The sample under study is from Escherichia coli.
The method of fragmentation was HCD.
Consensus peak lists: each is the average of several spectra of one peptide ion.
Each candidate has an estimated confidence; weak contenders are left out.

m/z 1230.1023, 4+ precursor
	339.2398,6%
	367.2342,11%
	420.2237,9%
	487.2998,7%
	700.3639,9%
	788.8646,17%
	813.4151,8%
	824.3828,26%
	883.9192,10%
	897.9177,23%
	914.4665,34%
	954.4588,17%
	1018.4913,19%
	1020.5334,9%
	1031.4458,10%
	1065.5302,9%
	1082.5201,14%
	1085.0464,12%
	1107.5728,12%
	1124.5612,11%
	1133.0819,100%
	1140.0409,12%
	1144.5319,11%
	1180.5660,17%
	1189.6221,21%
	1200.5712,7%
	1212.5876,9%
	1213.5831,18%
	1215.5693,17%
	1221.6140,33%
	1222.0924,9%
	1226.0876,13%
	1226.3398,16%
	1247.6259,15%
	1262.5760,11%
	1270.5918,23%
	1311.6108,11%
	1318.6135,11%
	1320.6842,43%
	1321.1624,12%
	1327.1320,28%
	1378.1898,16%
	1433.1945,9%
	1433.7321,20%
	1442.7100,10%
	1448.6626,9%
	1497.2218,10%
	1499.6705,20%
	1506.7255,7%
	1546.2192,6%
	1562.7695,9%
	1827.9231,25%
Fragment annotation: 487.30 = y4 | 1020.53 = y9 | 1107.57 = y10 +S | 1221.61 = y11 +N | 1320.68 = y12 +V | 1827.92 = y16 | 914.47 = y16^2 | 1133.08 = y21^2 | 1189.62 = y22^2 +L | 367.23 = b4 | 700.36 = b7 +AFD | 1065.53 = b10 +HLD | 1180.57 = b11 +D | 1311.61 = b12 +M | 1448.66 = b13 +H | 788.86 = b14^2 +Q | 824.38 = b15^2 +A | 897.92 = b16^2 +F | 954.46 = b17^2 +L | 1018.49 = b18^2 +Q | 1082.52 = b19^2 +Q | 1270.59 = b22^2 +NFD | 1327.13 = b23^2 +L | 1124.56 = y21-NH3^2 | 1433.19 = y26-NH3^2 | 1497.22 = y27-NH3^2 | 1318.61 = b23-NH3^2 | 339.24 = a4
Match: APVVAFDHLDDMHQAFLQQNFDLPPGSVPC[Carbamidomethyl]HIVNSSEAFVQLAR
How sure: 90%
PTMs: carbamidomethylation on C30 | Elemental formula: C220H330N60O65S2 | Theoretical neutral mass: 4916.3803 Da | From protein: HTH-type transcriptional regulator ArgP (argP, P0A8S1) | Order not shown by the fragments: A1-V4, A5-D7, H8-D10, N20-D22, P24-V28, P29-I32, S36-V40, Q41-R44